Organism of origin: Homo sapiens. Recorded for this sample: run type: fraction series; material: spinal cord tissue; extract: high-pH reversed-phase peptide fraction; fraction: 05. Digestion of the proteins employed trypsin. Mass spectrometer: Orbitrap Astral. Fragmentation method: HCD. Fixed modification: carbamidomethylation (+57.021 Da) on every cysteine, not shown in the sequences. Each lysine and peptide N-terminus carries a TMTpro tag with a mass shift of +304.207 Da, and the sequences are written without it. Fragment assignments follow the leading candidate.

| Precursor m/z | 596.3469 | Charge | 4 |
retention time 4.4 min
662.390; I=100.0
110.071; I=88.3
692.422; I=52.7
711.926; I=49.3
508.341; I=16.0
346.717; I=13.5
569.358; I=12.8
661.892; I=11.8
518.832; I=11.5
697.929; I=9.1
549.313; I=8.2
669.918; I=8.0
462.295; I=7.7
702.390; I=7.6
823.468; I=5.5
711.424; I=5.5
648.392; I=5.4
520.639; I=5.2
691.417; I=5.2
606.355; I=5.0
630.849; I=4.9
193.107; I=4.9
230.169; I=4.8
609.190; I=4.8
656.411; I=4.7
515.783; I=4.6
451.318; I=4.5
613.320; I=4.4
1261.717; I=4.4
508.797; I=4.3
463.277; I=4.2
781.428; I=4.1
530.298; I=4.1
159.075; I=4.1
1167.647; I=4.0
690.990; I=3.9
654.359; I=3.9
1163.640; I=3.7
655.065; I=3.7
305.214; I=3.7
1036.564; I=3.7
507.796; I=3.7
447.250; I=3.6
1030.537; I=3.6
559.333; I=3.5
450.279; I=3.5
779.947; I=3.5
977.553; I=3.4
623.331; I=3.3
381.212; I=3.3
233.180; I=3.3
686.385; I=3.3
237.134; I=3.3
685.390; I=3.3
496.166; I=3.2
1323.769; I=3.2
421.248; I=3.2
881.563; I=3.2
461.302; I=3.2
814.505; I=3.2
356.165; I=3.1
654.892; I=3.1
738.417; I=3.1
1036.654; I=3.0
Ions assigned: 662.390: b7^2+; 110.071: immonium H; 692.422: y4; 711.926: b8^2+; 508.341: y2; 346.717: y4^2+; 569.358: b5^2+; 518.832: b4^2+; 462.295: b3^2+; 823.468: y5; 520.639: b9^3+; 451.318: y1; 530.298: y7^2+; 159.075: int. TG; 305.214: whole tag; 623.331: y9^2+; 237.134: int. VH; 1323.769: b7; 1036.654: b4
Proposed peptides:
  KGEITGEVHMPSGK | very strong
PTMs: only the fixed ones | Formula: C86[13C]21H179N21[15N]6O30S | Calculated monoisotopic mass: 2381.3559 Da | Intensity explained: 66% | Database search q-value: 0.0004 | Organism: Homo sapiens | Precursor neutral mass: 2381.358 Da | Order not fixed by the main ion series: K1-E3, G6-E7, P11-S12